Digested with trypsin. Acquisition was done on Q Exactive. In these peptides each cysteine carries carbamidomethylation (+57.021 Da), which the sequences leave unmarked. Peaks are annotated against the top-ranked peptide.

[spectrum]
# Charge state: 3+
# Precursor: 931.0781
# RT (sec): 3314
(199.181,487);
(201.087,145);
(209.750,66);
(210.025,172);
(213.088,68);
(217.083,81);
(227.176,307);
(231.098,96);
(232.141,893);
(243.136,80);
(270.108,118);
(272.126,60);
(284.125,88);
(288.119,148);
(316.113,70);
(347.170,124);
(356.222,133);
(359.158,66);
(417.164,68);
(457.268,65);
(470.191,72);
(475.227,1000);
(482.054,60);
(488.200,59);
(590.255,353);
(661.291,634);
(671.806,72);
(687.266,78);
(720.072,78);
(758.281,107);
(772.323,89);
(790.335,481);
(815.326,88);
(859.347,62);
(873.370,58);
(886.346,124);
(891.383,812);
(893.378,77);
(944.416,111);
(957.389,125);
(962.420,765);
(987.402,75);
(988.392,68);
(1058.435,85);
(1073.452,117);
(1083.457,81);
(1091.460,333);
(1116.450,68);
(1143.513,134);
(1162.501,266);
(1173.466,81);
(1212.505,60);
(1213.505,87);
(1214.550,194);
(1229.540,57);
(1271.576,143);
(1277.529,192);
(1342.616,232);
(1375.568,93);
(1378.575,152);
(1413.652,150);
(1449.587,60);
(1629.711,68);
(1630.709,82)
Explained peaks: 232.141 = y2+ | 347.170 = y3+ | 475.227 = y5+ | 590.255 = y6+ | 661.291 = y7+ | 790.335 = y8+ | 891.383 = y9+ | 962.420 = y10+ | 1091.460 = y11+ | 1162.501 = y12+ | 1277.529 = y13+ | 1378.575 = y14+ | 893.378 = y26+++ | 227.176 = b2+ | 356.222 = b3+ | 457.268 = b4+ | 1143.513 = b9+ | 1214.550 = b10+ | 1271.576 = b11+ | 1342.616 = b12+ | 671.806 = b12++ | 1413.652 = b13+ | 1629.711 = b15+ | 772.323 = y8-H2O+ | 873.370 = y9-H2O+ | 944.416 = y10-H2O+ | 1073.452 = y11-H2O+ | 1630.709 = y18-H2O+ | 199.181 = a2+ | 201.087 = internal EA | 213.088 = internal ET-H2O | 217.083 = internal TD | 231.098 = internal ET | 243.136 = internal LE | 270.108 = internal ATD-H2O | 272.126 = internal AEA | 288.119 = internal ATD | 316.113 = internal DAE | 359.158 = internal AATD | 417.164 = internal TDAE
Best hit: LLETPYHCEAGAATDAEATEADGADGR - very high
Molecular formula: C114H175N33O47S; Calculated monoisotopic mass: 2790.2039 Da; Mass error: +3.1 ppm; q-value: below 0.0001; Neutral mass: 2790.212 Da; Residues the ladder does not order: P5-E9, G23-A24, G26-R27